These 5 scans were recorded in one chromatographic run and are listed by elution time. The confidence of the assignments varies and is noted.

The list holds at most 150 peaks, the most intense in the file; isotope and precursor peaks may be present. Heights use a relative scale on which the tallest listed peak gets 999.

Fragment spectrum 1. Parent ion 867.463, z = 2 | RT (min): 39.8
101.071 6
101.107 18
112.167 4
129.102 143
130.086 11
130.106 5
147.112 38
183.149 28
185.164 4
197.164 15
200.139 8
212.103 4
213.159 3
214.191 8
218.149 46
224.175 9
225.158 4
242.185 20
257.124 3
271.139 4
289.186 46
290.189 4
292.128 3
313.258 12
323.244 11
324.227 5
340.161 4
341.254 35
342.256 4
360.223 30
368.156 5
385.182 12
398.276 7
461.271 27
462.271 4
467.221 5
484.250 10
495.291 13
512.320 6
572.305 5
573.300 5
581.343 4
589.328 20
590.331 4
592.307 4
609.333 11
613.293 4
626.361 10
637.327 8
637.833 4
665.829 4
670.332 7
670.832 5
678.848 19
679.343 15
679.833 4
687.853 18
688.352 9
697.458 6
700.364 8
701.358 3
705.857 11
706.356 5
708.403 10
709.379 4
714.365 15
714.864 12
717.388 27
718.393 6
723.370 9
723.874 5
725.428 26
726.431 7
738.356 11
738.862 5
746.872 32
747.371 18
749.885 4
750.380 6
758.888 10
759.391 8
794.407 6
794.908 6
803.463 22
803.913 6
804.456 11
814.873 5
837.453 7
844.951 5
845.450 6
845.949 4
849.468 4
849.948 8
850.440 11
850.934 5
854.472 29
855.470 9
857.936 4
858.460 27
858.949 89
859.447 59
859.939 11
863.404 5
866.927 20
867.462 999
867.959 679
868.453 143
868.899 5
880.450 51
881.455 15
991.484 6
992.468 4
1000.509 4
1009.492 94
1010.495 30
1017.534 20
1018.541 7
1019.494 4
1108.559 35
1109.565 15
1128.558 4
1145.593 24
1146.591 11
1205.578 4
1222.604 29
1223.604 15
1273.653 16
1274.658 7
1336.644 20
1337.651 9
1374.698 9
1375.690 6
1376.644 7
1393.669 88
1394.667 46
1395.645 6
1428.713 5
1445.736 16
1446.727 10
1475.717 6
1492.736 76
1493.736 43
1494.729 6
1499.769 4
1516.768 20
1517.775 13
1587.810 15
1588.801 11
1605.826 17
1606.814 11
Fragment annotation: y1 +K 147.112, y2 +A 218.149, y3 +A 289.186, y4 +A 360.223, y5 +T 461.271, y6 +Q 589.328, y7 +Q 717.388, y8 +Y 880.450, y9 +E 1009.492, y10 +V 1108.559, y11 +N 1222.604, y12 +N 1336.644, y13 +G 1393.669, y14 +V 1492.736, y14²⁺ 746.872, y15 +I 1605.826, b2 +KI 242.185, b3 +V 341.254, b4 +G 398.276, b5 +N 512.320, b6 +N 626.361, b7 +V 725.428, b8 +E 854.472, b9 +Y 1017.534, b10 +Q 1145.593, b10²⁺ 573.300, b11 +Q 1273.653, b11²⁺ 637.327, b12 +T 1374.698, b12²⁺ 687.853, b13 +A 1445.736, b13²⁺ 723.370, b14 +A 1516.768, b14²⁺ 758.888, b15 +A 1587.810, b15²⁺ 794.407, y1-H2O 129.102, y1-NH3 130.086, y2-H2O 200.139, y6-NH3 572.305, y7-NH3 700.364, y9-H2O 991.484, y9-NH3 992.468, y11-NH3 1205.578, y13-NH3 1376.644, y14-NH3 1475.717, y14-NH3²⁺ 738.356, b2-H2O 224.175, b2-NH3 225.158, b3-H2O 323.244, b3-NH3 324.227, b5-NH3 495.291, b6-NH3 609.333, b7-NH3 708.403, b9-NH3 1000.509, b10-NH3 1128.558, b12-H2O²⁺ 678.848, b13-NH3 1428.713, b13-H2O²⁺ 714.365, b14-H2O²⁺ 749.885, b14-NH3²⁺ 750.380, a1 101.107, a2 214.191, a3 313.258, p-H2O²⁺ 858.460, p-NH3²⁺ 858.949, p²⁺ 867.462, int. IV-CO 185.164, int. IV 213.159, int. QQ 257.124, int. VGN 271.139, int. YQ 292.128, int. VGNN 385.182, imm(Q) 101.071, y1-H2O iso1 130.106, y3 iso1 290.189, b3 iso1 342.256, y5 iso1 462.271, y6 iso1 590.331, b11²⁺ iso1 637.833, b12²⁺ iso1 688.352, b13-H2O²⁺ iso1 714.864, y7 iso1 718.393, b13²⁺ iso1 723.874, b7 iso1 726.431, y14-NH3²⁺ iso1 738.862, y14²⁺ iso1 747.371, b14²⁺ iso1 759.391, b15²⁺ iso1 794.908, b8 iso1 855.470, p-NH3²⁺ iso1 859.447, p²⁺ iso1 867.959, p²⁺ iso2 868.453, y8 iso1 881.455, y9 iso1 1010.495, b9 iso1 1018.541, y10 iso1 1109.565, b10 iso1 1146.591, y11 iso1 1223.604, b11 iso1 1274.658, y12 iso1 1337.651, b12 iso1 1375.690, y13 iso1 1394.667, b13 iso1 1446.727, y14 iso1 1493.736, y14 iso2 1494.729, b14 iso1 1517.775, b15 iso1 1588.801
Suggested sequence: KIVGNNVEYQQTAAAK
Confidence: 0.99
Runners-up: none

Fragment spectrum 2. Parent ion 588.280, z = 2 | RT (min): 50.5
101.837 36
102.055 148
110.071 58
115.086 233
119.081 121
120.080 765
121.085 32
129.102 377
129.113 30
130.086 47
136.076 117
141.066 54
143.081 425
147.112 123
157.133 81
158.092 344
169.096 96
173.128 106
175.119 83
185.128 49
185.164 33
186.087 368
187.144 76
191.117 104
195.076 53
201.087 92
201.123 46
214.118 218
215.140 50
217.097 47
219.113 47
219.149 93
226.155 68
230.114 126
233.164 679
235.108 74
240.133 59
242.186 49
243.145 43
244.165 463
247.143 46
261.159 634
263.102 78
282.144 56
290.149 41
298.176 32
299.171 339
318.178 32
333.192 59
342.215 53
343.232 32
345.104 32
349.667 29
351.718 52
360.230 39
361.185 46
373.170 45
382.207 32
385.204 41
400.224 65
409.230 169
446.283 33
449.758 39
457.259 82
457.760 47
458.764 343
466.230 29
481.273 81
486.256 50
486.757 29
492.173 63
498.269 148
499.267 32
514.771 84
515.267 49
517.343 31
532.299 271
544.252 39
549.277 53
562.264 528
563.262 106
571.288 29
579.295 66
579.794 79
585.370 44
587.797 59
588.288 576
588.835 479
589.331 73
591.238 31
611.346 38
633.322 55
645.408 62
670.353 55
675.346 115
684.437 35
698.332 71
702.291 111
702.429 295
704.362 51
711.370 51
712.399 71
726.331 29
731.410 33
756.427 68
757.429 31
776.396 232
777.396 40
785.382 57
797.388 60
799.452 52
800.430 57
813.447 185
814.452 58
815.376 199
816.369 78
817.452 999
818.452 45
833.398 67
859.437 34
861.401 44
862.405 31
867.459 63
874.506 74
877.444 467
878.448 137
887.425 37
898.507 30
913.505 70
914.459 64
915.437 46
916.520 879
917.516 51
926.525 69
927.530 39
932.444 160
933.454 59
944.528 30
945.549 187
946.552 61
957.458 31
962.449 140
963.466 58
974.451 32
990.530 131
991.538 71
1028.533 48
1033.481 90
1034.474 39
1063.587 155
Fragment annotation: y6 702.291, y7 +I 815.376, y8 +F 962.449, y9 +A 1033.481, b2 +AA 143.081, b3 +A 214.118, b4 +F 361.185, b7 +IKE 731.410, b9 +D[Dehydrated]E 957.458, y2-H2O 201.087, y10-NH3²⁺ 544.252, a2 115.086, a4 333.192, imm(E) 102.055, imm(F) 120.080, imm(F) iso1 121.085
Suggested sequence: AAAFIKED[Dehydrated]EEA
Confidence: 0.20
Runners-up: AAAFIKEDE[Dehydrated]EA 0.10; AAAFIKE[Dehydrated]DEEA 0.10; AAAFIKEDEE[Dehydrated]A 0.05
Same sequence; the site is what is uncertain.

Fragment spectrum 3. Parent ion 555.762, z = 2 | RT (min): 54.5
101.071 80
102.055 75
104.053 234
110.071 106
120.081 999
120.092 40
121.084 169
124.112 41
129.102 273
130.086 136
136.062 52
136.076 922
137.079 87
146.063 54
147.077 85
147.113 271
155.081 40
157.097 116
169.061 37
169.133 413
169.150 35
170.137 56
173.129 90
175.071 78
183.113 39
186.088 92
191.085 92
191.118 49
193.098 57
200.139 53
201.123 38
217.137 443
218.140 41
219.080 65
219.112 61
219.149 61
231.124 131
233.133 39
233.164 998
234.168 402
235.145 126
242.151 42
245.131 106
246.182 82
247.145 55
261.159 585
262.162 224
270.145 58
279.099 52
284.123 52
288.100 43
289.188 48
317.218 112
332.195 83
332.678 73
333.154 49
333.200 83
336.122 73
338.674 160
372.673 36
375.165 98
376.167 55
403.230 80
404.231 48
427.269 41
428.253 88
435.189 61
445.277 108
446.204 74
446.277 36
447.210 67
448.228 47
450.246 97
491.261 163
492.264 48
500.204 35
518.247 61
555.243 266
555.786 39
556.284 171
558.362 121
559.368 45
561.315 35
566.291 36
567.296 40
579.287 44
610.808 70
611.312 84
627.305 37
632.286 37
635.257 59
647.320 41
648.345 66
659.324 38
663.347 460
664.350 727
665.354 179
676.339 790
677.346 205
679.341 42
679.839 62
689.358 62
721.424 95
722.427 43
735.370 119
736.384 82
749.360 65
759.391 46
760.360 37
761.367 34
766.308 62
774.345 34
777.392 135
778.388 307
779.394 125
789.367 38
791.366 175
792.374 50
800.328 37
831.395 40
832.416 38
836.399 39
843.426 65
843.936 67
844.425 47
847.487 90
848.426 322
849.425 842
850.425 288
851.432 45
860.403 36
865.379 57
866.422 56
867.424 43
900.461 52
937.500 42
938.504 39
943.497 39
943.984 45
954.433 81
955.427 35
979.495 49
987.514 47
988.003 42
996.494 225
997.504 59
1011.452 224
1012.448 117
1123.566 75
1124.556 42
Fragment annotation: y4 450.246, y5 +E 579.287, y6 +P 676.339, y6²⁺ 338.674, y7 +D 791.366, y8 +Y 954.433, y9 +G 1011.452, b2 +VG 157.097, b4 +YD 435.189, b8 865.379, y7-NH3 774.345, a2 129.102, imm(E) 102.055, imm(F) 120.081, imm(Y) 136.076, imm(F) iso1 121.084, imm(Y) iso1 137.079, y6 iso1 677.346, y7 iso1 792.374, y9 iso1 1012.448
Suggested sequence: VGYDPEFGAR
Confidence: 0.95
Runners-up: none

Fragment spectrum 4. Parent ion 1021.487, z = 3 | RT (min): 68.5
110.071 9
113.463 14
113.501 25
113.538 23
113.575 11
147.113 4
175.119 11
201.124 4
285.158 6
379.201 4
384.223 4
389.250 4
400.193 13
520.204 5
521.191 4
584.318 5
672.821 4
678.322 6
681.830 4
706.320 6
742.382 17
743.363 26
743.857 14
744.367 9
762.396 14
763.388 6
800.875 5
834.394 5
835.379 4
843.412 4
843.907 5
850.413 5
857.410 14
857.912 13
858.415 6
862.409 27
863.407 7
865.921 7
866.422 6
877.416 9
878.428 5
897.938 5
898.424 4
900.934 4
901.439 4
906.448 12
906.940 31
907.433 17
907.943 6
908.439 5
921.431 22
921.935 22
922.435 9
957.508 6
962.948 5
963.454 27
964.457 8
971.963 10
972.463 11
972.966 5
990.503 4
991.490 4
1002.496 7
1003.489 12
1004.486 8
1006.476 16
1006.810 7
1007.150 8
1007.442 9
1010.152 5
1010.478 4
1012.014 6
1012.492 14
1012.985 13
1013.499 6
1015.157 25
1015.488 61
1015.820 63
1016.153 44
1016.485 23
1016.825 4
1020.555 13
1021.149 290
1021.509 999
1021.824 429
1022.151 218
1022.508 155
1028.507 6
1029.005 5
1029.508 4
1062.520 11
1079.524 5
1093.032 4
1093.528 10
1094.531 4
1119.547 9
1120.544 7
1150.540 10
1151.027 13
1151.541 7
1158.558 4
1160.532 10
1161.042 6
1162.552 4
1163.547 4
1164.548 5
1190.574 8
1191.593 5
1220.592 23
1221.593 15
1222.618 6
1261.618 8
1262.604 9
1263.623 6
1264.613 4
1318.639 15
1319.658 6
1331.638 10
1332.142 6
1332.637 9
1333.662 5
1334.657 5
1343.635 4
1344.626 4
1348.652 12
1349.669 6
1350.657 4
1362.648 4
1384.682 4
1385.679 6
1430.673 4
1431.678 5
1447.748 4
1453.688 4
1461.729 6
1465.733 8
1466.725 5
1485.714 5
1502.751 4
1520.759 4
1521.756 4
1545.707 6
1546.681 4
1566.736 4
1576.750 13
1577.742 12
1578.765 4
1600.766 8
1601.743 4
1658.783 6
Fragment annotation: y1 +R 175.119, y3 +TL 389.250, y6 +NC[Carbamidomethyl]V 762.396, y7 +D 877.416, y8 +E 1006.476, y9 +L 1119.547, y10 +T 1220.592, y11 +Q 1348.652, y12 +H 1485.714, y12²⁺ 743.363, y13 +D 1600.766, y13²⁺ 800.875, y14²⁺ +V 850.413, y15²⁺ +T 900.934, y19²⁺ 1160.532, y23²⁺ 1331.638, b3 +RQD 400.193, b5 +AI 584.318, b7 +GT 742.382, b9 +PY 1002.496, b10 +C[Carbamidomethyl] 1162.552, b11 +V 1261.618, b12 +T 1362.648, b12²⁺ 681.830, b13 +V 1461.729, b14 +D 1576.750, b15²⁺ +H 857.410, b16²⁺ +Q 921.431, b17²⁺ +T 971.963, b18²⁺ +L 1028.507, b19²⁺ +E 1093.032, b20²⁺ +D 1150.540, b12-H2O 1344.626, b12-H2O²⁺ 672.821, b17-H2O²⁺ 962.948, b17-NH3²⁺ 963.454, a12 1334.657, p-H2O³⁺ 1015.157, p-NH3³⁺ 1015.488, int. VT 201.124, imm(H) 110.071, b15²⁺ iso1 857.912, b15²⁺ iso2 858.415, y15²⁺ iso1 901.439, b16²⁺ iso1 921.935, b16²⁺ iso2 922.435, b17²⁺ iso1 972.463, b17²⁺ iso2 972.966, p-NH3³⁺ iso1 1015.820, p-NH3³⁺ iso2 1016.153, p-NH3³⁺ iso3 1016.485, b18²⁺ iso1 1029.005, b18²⁺ iso2 1029.508, b19²⁺ iso1 1093.528, y9 iso1 1120.544, y19²⁺ iso1 1161.042, b10 iso1 1163.547, b10 iso2 1164.548, y10 iso1 1221.593, y23²⁺ iso1 1332.142, y23²⁺ iso2 1332.637, b14 iso1 1577.742
Suggested sequence: RQDAIGTPYC[Carbamidomethyl]VTVDHQTLEDNC[Carbamidomethyl]VTLR as its M+1 isotope
Confidence: 0.99
Runners-up: none

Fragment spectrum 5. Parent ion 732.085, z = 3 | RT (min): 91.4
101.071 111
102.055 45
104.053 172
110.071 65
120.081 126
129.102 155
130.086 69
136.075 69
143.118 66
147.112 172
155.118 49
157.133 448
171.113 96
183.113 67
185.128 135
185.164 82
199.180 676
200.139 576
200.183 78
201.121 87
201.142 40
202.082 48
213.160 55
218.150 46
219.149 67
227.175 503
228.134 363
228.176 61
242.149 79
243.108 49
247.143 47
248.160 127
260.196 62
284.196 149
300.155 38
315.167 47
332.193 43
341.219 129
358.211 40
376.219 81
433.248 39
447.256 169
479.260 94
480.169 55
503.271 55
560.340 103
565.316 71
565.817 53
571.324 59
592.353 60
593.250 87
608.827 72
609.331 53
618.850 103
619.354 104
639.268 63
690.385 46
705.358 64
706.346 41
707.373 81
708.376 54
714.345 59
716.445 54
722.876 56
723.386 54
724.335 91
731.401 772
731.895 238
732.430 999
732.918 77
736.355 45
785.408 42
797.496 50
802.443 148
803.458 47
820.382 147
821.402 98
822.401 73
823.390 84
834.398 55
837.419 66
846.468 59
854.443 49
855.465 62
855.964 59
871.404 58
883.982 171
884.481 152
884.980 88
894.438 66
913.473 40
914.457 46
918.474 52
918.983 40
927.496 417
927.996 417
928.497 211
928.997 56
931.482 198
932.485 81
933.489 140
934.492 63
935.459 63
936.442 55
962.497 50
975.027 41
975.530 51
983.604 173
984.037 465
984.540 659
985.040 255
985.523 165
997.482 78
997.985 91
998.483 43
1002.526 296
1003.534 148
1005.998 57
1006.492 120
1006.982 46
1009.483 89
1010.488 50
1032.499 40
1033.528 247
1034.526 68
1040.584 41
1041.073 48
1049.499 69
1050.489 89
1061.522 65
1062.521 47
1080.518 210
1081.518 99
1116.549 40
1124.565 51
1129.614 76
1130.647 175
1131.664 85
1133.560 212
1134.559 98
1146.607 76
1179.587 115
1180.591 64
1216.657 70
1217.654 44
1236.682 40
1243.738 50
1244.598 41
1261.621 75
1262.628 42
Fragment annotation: y1 +K 147.112, y2 +I 260.196, y11 1130.647, y12 +I 1243.738, y18²⁺ 855.465, y19²⁺ +G 883.982, y20²⁺ +S 927.496, y21²⁺ +I 984.037, y22²⁺ +I 1040.584, b2 +II 227.175, y1-H2O 129.102, y1-NH3 130.086, y18-H2O²⁺ 846.468, y21-H2O²⁺ 975.027, a2 199.180, int. SGG 202.082, int. ISGG 315.167, int. IFP 358.211, imm(H) 110.071, imm(F) 120.081, a2 iso1 200.183, b2 iso1 228.176, y18²⁺ iso1 855.964, y19²⁺ iso1 884.481, y19²⁺ iso2 884.980, y20²⁺ iso1 927.996, y20²⁺ iso2 928.497, y20²⁺ iso3 928.997, y21-H2O²⁺ iso1 975.530, y21²⁺ iso1 984.540, y21²⁺ iso2 985.040
Suggested sequence: IIISGGGTGGHIFPAVSIANAIK as its M+1 isotope
Confidence: 0.90
Runners-up: none

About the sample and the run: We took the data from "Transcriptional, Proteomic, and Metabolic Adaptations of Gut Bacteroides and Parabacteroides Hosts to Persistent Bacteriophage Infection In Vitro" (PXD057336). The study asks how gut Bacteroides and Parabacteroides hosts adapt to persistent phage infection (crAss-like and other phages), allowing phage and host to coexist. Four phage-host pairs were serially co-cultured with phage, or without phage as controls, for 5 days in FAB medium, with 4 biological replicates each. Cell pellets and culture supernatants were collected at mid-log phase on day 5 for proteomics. Enzyme used for proteolysis: trypsin. Mass spectrometer: Orbitrap Exploris 480. Fragmentation method: HCD.